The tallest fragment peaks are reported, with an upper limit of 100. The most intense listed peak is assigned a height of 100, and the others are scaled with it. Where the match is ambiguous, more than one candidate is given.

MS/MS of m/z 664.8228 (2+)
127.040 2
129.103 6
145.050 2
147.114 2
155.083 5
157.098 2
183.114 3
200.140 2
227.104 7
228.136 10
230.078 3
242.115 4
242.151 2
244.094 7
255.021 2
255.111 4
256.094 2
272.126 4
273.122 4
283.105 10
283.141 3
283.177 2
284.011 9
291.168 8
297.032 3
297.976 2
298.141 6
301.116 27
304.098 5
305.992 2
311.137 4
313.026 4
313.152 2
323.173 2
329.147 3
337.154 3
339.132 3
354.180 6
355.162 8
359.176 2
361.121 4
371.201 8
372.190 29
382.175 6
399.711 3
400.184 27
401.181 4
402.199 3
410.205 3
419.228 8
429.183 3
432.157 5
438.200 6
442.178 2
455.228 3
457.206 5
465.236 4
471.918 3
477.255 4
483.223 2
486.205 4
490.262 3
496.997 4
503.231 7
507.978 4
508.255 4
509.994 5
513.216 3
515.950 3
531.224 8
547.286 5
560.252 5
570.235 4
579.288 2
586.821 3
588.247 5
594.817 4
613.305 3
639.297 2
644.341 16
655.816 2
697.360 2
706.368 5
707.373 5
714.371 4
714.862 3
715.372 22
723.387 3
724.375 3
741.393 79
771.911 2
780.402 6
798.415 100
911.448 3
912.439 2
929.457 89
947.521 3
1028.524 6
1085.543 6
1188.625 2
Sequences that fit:
- GDAGVMGPPGAQGSK | 99%
Modifications: none | Molecular formula: C54H89N17O20S | Matched intensity: 70% | Bond coverage: 11 of 14 | Residues the ladder does not order: G1-A3, G13-S14
Peak identities: y1-H2O at 129.103, y1 at 147.114, internal GP at 155.083, internal GV at 157.098, internal AGV at 228.136, b3 at 244.094, a4 at 273.122, b4-H2O at 283.105, y3 at 291.168, b4 at 301.116, internal PPGA at 323.173, internal PGAQ at 354.180, internal AGVM at 359.176, y8++ at 371.201, a5 at 372.190, b5-H2O at 382.175, y9++ at 399.711, b5 at 400.184, y4-NH3 at 402.199, y4 at 419.228, y10++ at 465.236, y5 at 490.262, a6 at 503.231, internal PPGAQG at 508.255, b6-H2O at 513.216, b6 at 531.224, y6 at 547.286, a7 at 560.252, b7-H2O at 570.235, b7 at 588.247, y7 at 644.341, precursor-H2O++ at 655.816, y8-H2O at 723.387, y8 at 741.393, y9-H2O at 780.402, y9 at 798.415, y10-H2O at 911.448, y10 at 929.457, y11 at 1028.524, y12 at 1085.543

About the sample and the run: organism=Homo sapiens. Proteolytic enzyme: trypsin. The method of fragmentation was HCD.